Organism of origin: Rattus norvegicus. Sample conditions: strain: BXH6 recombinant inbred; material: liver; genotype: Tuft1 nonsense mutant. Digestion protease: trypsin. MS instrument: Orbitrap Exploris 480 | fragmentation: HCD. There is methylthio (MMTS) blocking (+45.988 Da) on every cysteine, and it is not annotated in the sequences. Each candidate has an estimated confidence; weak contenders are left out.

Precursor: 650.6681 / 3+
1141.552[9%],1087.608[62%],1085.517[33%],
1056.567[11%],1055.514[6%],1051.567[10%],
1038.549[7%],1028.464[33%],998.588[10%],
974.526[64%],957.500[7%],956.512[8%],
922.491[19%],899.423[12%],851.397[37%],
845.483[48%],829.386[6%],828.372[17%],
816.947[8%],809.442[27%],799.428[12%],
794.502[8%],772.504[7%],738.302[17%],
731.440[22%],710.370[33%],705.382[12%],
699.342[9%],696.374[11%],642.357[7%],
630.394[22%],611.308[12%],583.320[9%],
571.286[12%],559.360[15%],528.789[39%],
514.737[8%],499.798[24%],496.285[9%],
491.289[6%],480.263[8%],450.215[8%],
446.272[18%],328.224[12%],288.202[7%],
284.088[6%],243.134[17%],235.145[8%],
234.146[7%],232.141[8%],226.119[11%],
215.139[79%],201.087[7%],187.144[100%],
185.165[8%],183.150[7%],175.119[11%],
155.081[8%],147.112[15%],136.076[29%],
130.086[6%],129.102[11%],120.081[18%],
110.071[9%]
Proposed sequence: LRGEDQEAELVVDYVSK
How sure: confident
Next best: none found
Molecular formula: C84H136N22O31
Error: +4.2 ppm
Matched intensity: 21%
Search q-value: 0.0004
Observed mass: 1948.982 Da
Order not shown by the fragments: L1-D5, E7-A8, D13-V15
Ions assigned: 129.10 -> y1-H2O, 130.09 -> y1-NH3, 136.08 -> immonium Y, 147.11 -> y1, 234.15 -> y2, 450.22 -> b8++, 514.74 -> b9++, 571.29 -> b5, 611.31 -> y5, 699.34 -> b6, 710.37 -> y6, 809.44 -> y7, 899.42 -> b8, 1028.46 -> b9, 1051.57 -> y9, 1141.55 -> b10
Likely co-fragmented peptide: TLLENTAITIGR/2 at m/z 651.38, with 175.12 -> y1, 215.14 -> b2, 232.14 -> y2, 328.22 -> b3, 446.27 -> y4, 559.36 -> y5, 630.39 -> y6, 731.44 -> y7, 845.48 -> y8, 974.53 -> y9, 1087.61 -> y10